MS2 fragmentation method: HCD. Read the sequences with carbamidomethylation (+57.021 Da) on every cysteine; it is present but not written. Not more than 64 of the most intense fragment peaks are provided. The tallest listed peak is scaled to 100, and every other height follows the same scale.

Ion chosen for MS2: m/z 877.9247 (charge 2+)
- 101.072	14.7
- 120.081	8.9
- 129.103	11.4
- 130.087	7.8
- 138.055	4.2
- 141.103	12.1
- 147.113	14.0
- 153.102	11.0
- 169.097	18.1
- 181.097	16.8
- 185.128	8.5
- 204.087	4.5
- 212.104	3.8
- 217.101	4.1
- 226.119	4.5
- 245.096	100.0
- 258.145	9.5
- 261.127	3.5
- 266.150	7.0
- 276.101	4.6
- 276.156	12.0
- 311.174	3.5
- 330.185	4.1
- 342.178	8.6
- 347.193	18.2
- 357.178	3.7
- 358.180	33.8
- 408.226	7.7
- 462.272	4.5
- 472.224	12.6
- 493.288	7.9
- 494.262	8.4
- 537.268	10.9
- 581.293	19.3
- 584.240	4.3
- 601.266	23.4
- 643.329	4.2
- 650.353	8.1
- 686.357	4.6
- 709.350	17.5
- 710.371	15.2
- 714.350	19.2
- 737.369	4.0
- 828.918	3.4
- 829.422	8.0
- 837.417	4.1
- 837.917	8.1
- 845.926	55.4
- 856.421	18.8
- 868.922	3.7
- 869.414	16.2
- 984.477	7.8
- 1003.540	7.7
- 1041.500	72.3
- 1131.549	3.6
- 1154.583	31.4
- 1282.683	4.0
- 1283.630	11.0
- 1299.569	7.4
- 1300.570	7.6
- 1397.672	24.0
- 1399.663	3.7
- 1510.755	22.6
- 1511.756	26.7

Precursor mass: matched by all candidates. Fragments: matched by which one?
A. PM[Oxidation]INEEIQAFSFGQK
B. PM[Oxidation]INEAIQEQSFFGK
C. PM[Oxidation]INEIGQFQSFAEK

C fits best. Matched b and y ions: 9 for A, 9 for B and 18 for C.

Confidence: almost certain, 99%
Assignments: 101.07 = Q immonium; 120.08 = F immonium; 129.10 = y1-H2O; 130.09 = y1-NH3; 147.11 = y1; 181.10 = b2-CH4SO; 217.10 = a2; 245.10 = b2; 258.15 = y2-H2O; 261.13 = int(M[Oxidation]I); 276.16 = y2; 330.19 = a3; 347.19 = y3; 357.18 = int(INE); 358.18 = b3; 408.23 = b4-CH4SO; 472.22 = b4; 494.26 = y4; 537.27 = b5-CH4SO; 581.29 = y5; 584.24 = b5-NH3; 601.27 = b5; 650.35 = b6-CH4SO; 686.36 = a6; 709.35 = y6; 714.35 = b6; 845.93 = prec-CH4SO^2; 856.42 = y7; 868.92 = prec-H2O^2; 869.41 = prec-NH3^2; 984.48 = y8; 1041.50 = y9; 1154.58 = y10; 1283.63 = y11; 1397.67 = y12; 1510.76 = y13; 1511.76 = y13 iso1